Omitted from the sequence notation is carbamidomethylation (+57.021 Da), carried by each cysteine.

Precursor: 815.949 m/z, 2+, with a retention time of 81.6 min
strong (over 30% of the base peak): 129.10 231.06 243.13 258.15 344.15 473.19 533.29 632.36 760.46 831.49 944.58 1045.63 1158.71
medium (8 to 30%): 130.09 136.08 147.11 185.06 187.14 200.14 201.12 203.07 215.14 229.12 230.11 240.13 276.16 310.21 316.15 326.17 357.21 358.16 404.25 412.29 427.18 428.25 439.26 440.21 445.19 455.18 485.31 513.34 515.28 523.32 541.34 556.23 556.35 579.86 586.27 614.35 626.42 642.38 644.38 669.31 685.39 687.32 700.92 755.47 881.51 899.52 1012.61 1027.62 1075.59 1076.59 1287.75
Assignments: y_1 +K = 147.11 | y_2 +E = 276.16 | y_3 +K = 404.25 | y_4 +E = 533.29 | y_5 +V = 632.36 | y_6 +K = 760.46 | y_7 +A = 831.49 | y_8 +L = 944.58 | y_9 +T = 1045.63 | y_9^2 = 523.32 | y_10 +L = 1158.71 | y_10^2 = 579.86 | y_11 +E = 1287.75 | y_11^2 = 644.38 | y_12^2 +L = 700.92 | b_2 +DD = 231.06 | b_3 +L = 344.15 | b_4 +E = 473.19 | b_5 +L = 586.27 | b_6 +T = 687.32 | y_1-18 = 129.10 | y_1-17 = 130.09 | y_2-18 = 258.15 | y_4-18 = 515.28 | y_5-18 = 614.35 | y_9-18 = 1027.62 | b_4-18 = 455.18 | b_6-18 = 669.31 | a_2 = 203.07 | a_3 = 316.15 | a_4 = 445.19 | int LT-28 = 187.14 | int AK = 200.14 | int DL-28 = 201.12 | int LT = 215.14 | int DL = 229.12 | int LE = 243.13 | int KVE = 357.21 | int DLE = 358.16 | int LAKV = 412.29 | int AKVE = 428.25 | int KVEK = 485.31
Top candidate: DDLELTLAKVEKEK, probability 99%
Molecular formula: C71H123N17O26
Bonds covered: 12 of 13
Measured neutral mass: 1629.883 Da

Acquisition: Sample source (organism): Homo sapiens. Fragmentation was carried out by HCD.